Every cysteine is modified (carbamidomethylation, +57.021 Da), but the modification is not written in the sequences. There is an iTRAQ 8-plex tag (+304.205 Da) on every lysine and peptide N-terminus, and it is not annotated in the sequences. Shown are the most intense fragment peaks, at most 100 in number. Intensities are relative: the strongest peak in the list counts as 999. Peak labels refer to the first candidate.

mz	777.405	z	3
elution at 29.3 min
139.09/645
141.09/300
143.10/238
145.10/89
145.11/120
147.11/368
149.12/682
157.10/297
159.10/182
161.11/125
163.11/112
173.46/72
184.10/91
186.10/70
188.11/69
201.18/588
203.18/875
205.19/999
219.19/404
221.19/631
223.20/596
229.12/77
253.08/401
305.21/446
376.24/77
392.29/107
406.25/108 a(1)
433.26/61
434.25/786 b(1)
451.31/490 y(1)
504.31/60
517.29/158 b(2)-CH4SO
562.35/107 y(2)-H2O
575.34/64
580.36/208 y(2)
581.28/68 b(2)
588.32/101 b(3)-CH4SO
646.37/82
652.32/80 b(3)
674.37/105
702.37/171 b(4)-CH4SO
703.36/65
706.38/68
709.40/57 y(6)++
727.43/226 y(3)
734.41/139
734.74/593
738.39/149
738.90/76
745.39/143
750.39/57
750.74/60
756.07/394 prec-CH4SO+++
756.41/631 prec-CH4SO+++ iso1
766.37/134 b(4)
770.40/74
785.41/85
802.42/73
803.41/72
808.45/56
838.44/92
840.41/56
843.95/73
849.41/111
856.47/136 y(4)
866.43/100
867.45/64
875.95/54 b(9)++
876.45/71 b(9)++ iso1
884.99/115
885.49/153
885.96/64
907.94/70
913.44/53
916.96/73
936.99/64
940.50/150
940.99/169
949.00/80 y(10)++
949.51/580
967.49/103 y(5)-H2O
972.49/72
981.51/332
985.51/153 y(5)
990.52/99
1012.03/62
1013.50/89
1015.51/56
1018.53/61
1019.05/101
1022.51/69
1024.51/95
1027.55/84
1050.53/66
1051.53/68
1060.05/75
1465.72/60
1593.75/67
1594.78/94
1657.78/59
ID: EM(ox)ANM(ox)KEEFEK
Chance of being right: 90%
Chemical formula: C79[13C]21H164N23[15N]3O32S2
Explained intensity: 23%
Residues whose order the peaks leave open: none

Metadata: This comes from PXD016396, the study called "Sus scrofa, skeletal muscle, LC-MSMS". Organism(s): Sus scrofa domesticus. Conditions of this sample: run type: fraction series; strain: Duroc x Landrace x Large White crossbred; material: longissimus dorsi skeletal muscle; multiplexed diets: control (1.31% lysine), lysine deficiency (0.83% lysine), lysine rescue, pooled reference; fraction: 8. The digestion used trypsin. Instrument: Orbitrap Fusion (fragmentation by HCD).